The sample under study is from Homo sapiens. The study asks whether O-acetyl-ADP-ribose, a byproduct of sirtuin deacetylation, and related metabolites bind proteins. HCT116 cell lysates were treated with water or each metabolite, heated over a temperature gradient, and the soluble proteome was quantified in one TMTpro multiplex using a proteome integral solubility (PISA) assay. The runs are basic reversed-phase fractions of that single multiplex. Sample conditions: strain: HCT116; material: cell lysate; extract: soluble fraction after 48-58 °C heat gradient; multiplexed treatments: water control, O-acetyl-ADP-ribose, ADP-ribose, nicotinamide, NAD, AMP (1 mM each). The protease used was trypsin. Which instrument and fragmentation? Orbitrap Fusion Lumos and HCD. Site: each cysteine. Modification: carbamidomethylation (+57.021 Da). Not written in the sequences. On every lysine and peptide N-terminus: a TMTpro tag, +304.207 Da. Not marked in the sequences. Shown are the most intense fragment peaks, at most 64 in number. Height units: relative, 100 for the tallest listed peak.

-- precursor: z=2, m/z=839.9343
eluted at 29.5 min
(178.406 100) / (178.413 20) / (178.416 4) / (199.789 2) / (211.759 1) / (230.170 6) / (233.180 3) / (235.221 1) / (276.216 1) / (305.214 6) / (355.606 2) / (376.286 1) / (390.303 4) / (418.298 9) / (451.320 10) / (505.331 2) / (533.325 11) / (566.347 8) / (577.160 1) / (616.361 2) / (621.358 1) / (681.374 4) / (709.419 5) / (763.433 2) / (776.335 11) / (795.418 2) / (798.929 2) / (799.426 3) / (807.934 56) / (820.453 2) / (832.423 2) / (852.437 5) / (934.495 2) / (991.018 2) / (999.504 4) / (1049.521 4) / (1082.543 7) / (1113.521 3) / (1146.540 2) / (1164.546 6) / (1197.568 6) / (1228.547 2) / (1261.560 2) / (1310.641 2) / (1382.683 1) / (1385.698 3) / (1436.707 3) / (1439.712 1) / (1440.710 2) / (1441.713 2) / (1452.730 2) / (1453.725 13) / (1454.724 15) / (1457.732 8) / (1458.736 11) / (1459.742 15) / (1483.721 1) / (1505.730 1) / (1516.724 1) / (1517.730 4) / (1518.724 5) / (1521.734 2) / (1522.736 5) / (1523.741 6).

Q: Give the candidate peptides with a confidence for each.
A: LDM(+15.99)FGNDDK (high, 99%)

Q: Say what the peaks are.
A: 305.214 -> tag ion; 390.303 -> a1+; 418.298 -> b1+; 451.320 -> y1+; 505.331 -> a2+; 533.325 -> b2+; 566.347 -> y2+; 616.361 -> b3-CH4SO+; 681.374 -> y3+; 763.433 -> b4-CH4SO+; 795.418 -> y4+; 807.934 -> precursor-CH4SO++; 820.453 -> b5-CH4SO+; 852.437 -> y5+; 934.495 -> b6-CH4SO+; 999.504 -> y6+; 1049.521 -> b7-CH4SO+; 1082.543 -> y7-CH4SO+; 1113.521 -> b7+; 1146.540 -> y7+; 1164.546 -> b8-CH4SO+; 1197.568 -> y8-CH4SO+; 1228.547 -> b8+; 1261.560 -> y8+

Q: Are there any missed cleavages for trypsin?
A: The peptide contains none.

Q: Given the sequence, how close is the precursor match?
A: m/z calculated: 839.9337. Resulting error: +0.7 ppm.